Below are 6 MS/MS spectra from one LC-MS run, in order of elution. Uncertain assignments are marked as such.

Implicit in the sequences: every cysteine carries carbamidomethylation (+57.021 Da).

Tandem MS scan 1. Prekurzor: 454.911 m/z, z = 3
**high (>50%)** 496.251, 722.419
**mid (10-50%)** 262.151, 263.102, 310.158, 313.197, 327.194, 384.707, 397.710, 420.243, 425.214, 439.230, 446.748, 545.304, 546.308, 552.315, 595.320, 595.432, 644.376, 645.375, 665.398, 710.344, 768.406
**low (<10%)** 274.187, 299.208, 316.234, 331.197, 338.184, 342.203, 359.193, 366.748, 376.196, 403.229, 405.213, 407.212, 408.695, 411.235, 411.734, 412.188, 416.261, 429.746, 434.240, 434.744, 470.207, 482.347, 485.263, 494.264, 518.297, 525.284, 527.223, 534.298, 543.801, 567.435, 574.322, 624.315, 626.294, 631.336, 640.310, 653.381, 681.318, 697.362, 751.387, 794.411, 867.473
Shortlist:
* KLGK[Biotin]DVAYSR [0.55]
* K[Biotin]LGKDVAYSR [0.35]
The site of the modification is ambiguous.
Peak annotations for the leading candidate:
y2: 262.15
b3: 299.21
b4 2+: 327.19
b5-NH3 2+: 376.20
b5 2+: 384.71
y3: 425.21
b6 2+: 434.24
y4: 496.25
int LGK[Biotin]: 525.28
y5: 595.32
int GK[Biotin]DV: 626.29
int LGK[Biotin]D: 640.31
b4: 653.38
y6: 710.34
b5-NH3: 751.39
b5: 768.41
b6: 867.47

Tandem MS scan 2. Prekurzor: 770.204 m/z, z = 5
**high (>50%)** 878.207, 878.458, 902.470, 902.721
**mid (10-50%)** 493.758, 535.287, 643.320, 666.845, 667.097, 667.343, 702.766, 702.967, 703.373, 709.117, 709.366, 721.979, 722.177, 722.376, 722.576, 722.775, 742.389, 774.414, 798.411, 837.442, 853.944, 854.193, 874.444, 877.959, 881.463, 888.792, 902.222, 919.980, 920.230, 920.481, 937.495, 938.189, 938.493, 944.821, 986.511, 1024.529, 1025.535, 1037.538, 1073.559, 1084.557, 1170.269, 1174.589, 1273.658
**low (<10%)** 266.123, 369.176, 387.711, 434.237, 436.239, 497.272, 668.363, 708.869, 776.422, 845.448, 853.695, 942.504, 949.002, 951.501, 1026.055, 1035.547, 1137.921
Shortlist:
* VAAPPPAATPAAPAPAAEKPVEKPGHQVTSPFVGTFYR and a sodium ion in place of a proton (+21.982 Da), position not fixed by the fragments [0.40]
Peak annotations:
int PAAE: 369.18
int PPPAA: 434.24
y8 2+: 493.76
int PAAEK: 497.27
int PPPAAT: 535.29
y5: 643.32
y35 5+: 721.98
y35 5+ iso1: 722.18
y35 5+ iso2: 722.38
y35 5+ iso3: 722.58
y6: 742.39
y24 3+: 888.79
y16-NH3 2+: 902.47
y26 3+: 944.82
y8: 986.51
y29 3+: 1024.53
y19 2+: 1084.56
y33 3+: 1137.92
y34 3+: 1170.27
y10: 1174.59
y11: 1273.66

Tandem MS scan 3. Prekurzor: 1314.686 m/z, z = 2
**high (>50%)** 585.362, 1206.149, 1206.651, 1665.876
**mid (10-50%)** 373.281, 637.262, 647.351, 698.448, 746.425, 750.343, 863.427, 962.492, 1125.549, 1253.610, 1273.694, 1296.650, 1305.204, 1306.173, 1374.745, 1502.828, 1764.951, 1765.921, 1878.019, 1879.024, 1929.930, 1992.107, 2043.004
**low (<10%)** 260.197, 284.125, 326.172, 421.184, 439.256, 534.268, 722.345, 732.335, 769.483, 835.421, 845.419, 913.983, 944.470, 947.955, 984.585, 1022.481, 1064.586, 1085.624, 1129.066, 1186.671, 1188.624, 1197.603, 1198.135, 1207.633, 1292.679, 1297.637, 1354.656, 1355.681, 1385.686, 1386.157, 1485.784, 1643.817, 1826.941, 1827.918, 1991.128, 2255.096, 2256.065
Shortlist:
* SEPGEHLLVYQTSTTNTALPDILK at M+1 [0.99]
Mods: none | Formula: C116H187N29O40
Peak annotations:
y2: 260.20
int EPG: 284.13
int LPD: 326.17
y3: 373.28
int PGEH: 421.18
int LPDI: 439.26
int PGEHL: 534.27
y5: 585.36
b6: 637.26
int PGEHLL: 647.35
y6: 698.45
a7: 722.35
b7-H2O: 732.34
b7: 750.34
y7: 769.48
b8-H2O: 845.42
b8: 863.43
b9-H2O: 944.47
b9: 962.49
y9: 984.59
y19 2+: 1064.59
y10: 1085.62
b10: 1125.55
y11: 1186.67
y22 2+: 1206.15
y22 2+ iso1: 1206.65
b11: 1253.61
y12: 1273.69
b12: 1354.66
y13: 1374.75
y14-NH3: 1485.78
y14: 1502.83
b15: 1643.82
y15: 1665.88
y16: 1764.95
y17: 1878.02
y17 iso1: 1879.02
b18: 1929.93
y18: 1991.13
b19: 2043.00
b21: 2255.10

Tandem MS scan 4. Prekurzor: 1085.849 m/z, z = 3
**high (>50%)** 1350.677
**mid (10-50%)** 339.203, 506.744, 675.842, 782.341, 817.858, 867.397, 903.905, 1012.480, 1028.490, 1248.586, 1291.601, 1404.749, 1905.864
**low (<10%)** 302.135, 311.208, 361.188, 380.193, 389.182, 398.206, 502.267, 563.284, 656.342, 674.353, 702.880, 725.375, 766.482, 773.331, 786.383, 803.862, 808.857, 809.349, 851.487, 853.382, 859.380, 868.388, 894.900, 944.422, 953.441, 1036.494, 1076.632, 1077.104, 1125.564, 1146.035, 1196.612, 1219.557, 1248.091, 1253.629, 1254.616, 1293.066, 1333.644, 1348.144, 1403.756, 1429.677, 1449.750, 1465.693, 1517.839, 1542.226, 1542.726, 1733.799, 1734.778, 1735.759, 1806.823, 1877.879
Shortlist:
* TAPGAYLSGFGNEFATEAVPGALPEGQNSPQR plus a sodium ion in place of a proton (+21.982 Da), site not determined [0.40]
Peak annotations:
int ATE: 302.14
int PGAL: 339.20
b5-H2O: 380.19
int PGAY: 389.18
b5: 398.21
int PGAYL: 502.27
y9 2+: 506.74
y10 2+: 563.28
b7-H2O: 656.34
b7: 674.35
y13 2+: 675.84
y14 2+: 725.38
y7: 786.38
y9: 1012.48
y30 3+: 1028.49
y10: 1125.56
y22 2+: 1146.04
y11: 1196.61
y23 2+: 1219.56
y24 2+: 1248.09
y24 2+ iso1: 1248.59
y12: 1253.63
y25 2+: 1291.60
y13-NH3: 1333.64
y26 2+: 1348.14
y13: 1350.68
y27 2+: 1429.68
y14: 1449.75
y30 2+: 1542.23
y30 2+ iso1: 1542.73
b17: 1735.76
b18: 1806.82
a19: 1877.88
b19: 1905.86

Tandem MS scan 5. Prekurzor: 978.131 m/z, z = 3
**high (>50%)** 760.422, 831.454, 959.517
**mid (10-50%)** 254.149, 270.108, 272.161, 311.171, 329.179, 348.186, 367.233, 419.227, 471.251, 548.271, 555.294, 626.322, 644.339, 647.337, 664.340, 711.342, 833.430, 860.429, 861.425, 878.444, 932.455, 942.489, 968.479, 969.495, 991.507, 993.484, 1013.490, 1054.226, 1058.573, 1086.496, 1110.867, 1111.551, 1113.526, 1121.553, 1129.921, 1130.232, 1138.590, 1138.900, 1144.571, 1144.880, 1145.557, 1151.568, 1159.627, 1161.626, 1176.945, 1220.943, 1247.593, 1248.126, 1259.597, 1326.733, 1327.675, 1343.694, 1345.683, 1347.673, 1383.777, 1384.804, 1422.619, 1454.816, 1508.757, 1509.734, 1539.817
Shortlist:
* GLTIGMASFDGENEYGETVQALVEAGGSK at M+2 [0.99]
Mods: none | Formula: C125H196N32O47S
Peak annotations:
b3-H2O: 254.15
b3: 272.16
int TVQ-H2O: 311.17
int TVQ: 329.18
y4: 348.19
b4-H2O: 367.23
y5: 419.23
y10-H2O 2+: 471.25
y6: 548.27
b6-H2O: 555.29
b7-H2O: 626.32
b7: 644.34
y7: 647.34
y14-H2O 2+: 664.34
y8: 760.42
y9: 831.45
b9-H2O: 860.43
b9-H2O iso1: 861.43
b9: 878.44
y10-NH3: 942.49
y10: 959.52
b10: 993.48
y11: 1058.57
y12: 1159.63
y14-H2O: 1327.68
y14: 1345.68
b14: 1422.62
y15: 1508.76

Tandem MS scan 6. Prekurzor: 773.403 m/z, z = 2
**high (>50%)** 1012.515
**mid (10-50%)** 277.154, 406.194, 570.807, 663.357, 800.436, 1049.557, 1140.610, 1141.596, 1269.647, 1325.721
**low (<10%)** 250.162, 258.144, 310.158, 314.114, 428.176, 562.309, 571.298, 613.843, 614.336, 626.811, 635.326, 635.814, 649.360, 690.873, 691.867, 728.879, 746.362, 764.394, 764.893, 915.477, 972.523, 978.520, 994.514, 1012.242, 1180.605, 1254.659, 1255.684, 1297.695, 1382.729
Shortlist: not identified

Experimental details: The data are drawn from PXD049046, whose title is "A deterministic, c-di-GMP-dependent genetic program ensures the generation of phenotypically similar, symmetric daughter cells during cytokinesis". The sample analysed here came from Myxococcus xanthus. Recorded for this sample: material: cells; treatment: biotin 100 µM and cephalexin 35 µg/ml; time: 4 h; medium: 1% CTT liquid medium; extract: streptavidin enrichment of biotinylated proteins, on-bead tryptic digest. The protein sample was treated with trypsin for digestion. Spectra were acquired by HCD fragmentation; the instrument was Orbitrap Exploris 480.